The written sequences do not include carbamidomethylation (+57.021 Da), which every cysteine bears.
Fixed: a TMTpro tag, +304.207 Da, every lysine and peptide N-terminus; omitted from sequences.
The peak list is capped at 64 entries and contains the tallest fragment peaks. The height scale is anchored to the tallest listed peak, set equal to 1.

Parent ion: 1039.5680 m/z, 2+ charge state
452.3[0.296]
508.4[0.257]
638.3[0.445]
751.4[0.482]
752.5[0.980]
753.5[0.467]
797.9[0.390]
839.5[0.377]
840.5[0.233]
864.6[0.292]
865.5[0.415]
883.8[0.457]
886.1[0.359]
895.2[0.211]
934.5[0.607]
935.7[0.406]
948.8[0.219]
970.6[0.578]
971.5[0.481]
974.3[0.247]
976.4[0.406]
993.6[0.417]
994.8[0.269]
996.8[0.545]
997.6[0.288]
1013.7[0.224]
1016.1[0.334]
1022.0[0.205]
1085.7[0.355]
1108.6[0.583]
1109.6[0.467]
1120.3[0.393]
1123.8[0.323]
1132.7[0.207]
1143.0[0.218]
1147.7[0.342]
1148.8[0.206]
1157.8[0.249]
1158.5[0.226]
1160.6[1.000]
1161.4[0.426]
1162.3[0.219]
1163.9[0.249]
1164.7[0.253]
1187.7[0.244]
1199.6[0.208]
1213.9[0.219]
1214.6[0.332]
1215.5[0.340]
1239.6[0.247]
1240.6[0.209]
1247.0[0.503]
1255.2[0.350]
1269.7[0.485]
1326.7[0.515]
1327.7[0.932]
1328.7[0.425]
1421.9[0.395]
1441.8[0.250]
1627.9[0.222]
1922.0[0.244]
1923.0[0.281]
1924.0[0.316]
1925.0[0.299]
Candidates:
1. FWIIEDMSPFGK: near certain, 99%
Modifications: only the fixed ones | Elemental formula: C87[13C]14H150N16[15N]4O24S | Calculated monoisotopic mass: 2077.1204 Da | Precursor mass error: +0.5 ppm | Matched intensity: 40% | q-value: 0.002 | From protein: Zinc finger protein castor homolog 1 (CASZ1, Q86V15) | Measured neutral mass: 2077.121 Da | Order not shown by the fragments: P9-F10
Assigned peaks: 452.3 b1; 508.4 y2; 638.3 b2; 751.4 b3; 752.5 y4; 753.5 y4+i; 839.5 y5; 840.5 y5+i; 864.6 b4; 970.6 y6; 993.6 b5; 994.8 b5+i; 1085.7 y7; 1108.6 b6; 1109.6 b6+i; 1214.6 y8; 1239.6 b7; 1240.6 b7+i; 1326.7 b8; 1327.7 y9; 1328.7 y9+i; 1627.9 b11

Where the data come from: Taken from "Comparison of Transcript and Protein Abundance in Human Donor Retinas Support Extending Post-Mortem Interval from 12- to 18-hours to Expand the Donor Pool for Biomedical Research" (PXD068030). The sample comes from Homo sapiens. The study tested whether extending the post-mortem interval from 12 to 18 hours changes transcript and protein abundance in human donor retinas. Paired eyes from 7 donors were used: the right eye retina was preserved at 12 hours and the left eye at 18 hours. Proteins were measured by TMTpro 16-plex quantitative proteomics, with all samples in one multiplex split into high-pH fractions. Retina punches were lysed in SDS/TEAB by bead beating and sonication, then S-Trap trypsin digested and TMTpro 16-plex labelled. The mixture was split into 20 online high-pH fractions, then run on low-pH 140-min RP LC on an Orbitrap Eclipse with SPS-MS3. Conditions of this sample: material: retina (macular punch inferior to fovea); mixed in multiplex: post-mortem interval 12 h and 18 h, 7 donors; fraction: high pH fraction 35% acetonitrile. Protein cleavage by trypsin. MS/MS on Orbitrap Eclipse, fragmentation by CID. The fragment scans are low resolution (about ±0.5 m/z).